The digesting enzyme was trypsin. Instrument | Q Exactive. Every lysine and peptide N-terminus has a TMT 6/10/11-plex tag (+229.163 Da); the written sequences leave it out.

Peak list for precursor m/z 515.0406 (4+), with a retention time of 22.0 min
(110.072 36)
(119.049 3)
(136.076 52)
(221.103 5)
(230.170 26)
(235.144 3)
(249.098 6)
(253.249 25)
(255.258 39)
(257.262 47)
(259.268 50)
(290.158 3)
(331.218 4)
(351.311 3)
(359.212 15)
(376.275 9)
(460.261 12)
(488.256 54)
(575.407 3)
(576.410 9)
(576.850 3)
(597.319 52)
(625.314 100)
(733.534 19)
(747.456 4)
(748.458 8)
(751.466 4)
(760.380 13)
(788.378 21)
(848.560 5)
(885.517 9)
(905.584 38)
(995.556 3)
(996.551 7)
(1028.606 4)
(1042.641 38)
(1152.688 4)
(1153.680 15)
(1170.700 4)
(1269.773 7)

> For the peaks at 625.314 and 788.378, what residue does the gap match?
The two peaks differ by 163.064; this matches tyrosine (Y), residue mass 163.063.

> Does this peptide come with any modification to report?
No, nothing to report.

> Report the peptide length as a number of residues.
Peptide length = 11 residues.

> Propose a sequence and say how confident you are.
EEHYVQHGDKK
How sure: 99%
Next best: none in contention

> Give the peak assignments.
110.072 [immonium H], 136.076 [immonium Y], 230.170 [cleaved tag], 331.218 [a1], 359.212 [b1], 376.275 [y1], 460.261 [a2], 488.256 [b2], 576.850 [y6-18^2], 597.319 [a3], 625.314 [b3], 733.534 [y2], 760.380 [a4], 788.378 [b4], 848.560 [y3], 905.584 [y4], 1042.641 [y5], 1152.688 [y6-18], 1153.680 [y6-17], 1170.700 [y6], 1269.773 [y7]

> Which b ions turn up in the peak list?
b1, b2, b3 and b4.